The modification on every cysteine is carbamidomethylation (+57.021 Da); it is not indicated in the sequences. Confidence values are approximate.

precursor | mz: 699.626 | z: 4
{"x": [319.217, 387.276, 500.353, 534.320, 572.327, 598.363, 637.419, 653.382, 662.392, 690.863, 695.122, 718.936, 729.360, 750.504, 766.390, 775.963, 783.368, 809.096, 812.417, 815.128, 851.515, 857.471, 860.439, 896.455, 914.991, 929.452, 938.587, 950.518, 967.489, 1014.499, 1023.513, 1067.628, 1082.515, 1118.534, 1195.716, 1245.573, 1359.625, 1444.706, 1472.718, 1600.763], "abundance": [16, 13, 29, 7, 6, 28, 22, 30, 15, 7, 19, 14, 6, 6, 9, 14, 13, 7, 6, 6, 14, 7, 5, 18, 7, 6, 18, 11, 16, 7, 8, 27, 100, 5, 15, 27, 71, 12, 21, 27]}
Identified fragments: y3 +VLR 387.276, y4 +L 500.353, y5 +H 637.419, y5(2+) 319.217, y6 +L 750.504, y8 +ST 938.587, y9 +E 1067.628, y9(2+) 534.320, y10 +K 1195.716, y10(2+) 598.363, y11(2+) +Q 662.392, y12(2+) +I 718.936, y13(2+) +N 775.963, y14(2+) +Y 857.471, y15(2+) +D 914.991, y16(2+) +A 950.518, b7 783.368, b8 +L 896.455, b9 +A 967.489, b10 +D 1082.515, b11 +Y 1245.573, b12 +N 1359.625, b13 +I 1472.718, b14 +Q 1600.763, b16(2+) +KE 929.452, b18(2+) +ST 1023.513, y11-H2O(2+) 653.382, b18-H2O(2+) 1014.499, a13 1444.706, prec-H2O(4+) 695.122
Top hit: [-17.0265]-QLEDGRTLADYNIQKESTLHLVLR 50% / [-17.0265]-QLEDGRTLADYNIQKESTLHLVIR 50%
Measured neutral mass: 2794.475 Da

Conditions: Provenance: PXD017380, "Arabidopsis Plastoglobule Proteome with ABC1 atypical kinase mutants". Species: Arabidopsis thaliana. Sample details: strain: Col-0; time: 2.5 weeks growth; medium: soil, 16 hour photoperiod. Digested with trypsin. Acquisition was done on Q Exactive.